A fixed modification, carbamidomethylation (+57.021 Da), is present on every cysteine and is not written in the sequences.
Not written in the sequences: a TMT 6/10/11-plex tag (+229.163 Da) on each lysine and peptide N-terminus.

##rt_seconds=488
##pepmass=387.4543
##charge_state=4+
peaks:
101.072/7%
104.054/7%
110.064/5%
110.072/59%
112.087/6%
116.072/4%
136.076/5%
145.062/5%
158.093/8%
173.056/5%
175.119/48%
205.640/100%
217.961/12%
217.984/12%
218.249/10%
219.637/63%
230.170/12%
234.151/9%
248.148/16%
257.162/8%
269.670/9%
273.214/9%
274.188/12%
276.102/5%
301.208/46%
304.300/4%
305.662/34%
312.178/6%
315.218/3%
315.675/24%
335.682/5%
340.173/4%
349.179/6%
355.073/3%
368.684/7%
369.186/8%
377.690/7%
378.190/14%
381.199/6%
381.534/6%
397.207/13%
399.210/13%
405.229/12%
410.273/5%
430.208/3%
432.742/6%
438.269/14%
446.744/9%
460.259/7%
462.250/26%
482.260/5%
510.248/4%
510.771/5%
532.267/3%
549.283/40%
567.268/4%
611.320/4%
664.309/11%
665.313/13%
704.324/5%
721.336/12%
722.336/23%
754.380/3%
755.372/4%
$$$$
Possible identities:
- REDYVAGQSHR | near certain, 99%
Modified residues: only the fixed ones
Monoisotopic mass: 1545.7851 Da
Precursor mass error: +1.9 ppm
Share of listed intensity explained: 28%
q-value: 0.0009
Protein: RB binding protein 6, ubiquitin ligase (Rbbp6, A0ABK0LEQ4)
Residues: 919-929
Interpreted peaks: imm(Q) at 101.072, imm(H) at 110.072, imm(R-NH3) at 112.087, imm(Y) at 136.076, y1-NH3 at 158.093, y1 at 175.119, cleaved tag at 230.170, y2 at 312.178, b3++ at 315.675, y7-NH3++ at 369.186, y3-H2O at 381.199, b4++ at 397.207, y3 at 399.210, b5++ at 446.744, b6++ at 482.260, y4-NH3 at 510.248, b7++ at 510.771, y5-NH3 at 567.268

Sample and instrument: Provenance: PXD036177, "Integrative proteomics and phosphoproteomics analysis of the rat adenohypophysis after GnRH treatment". The sample under study is from Rattus norvegicus. Sample conditions: material: adenohypophysis; multiplexed conditions: negative control and GnRH (gonadorelin) treated. Protein cleavage by trypsin. Note that the data were acquired on Q Exactive HF with HCD fragmentation.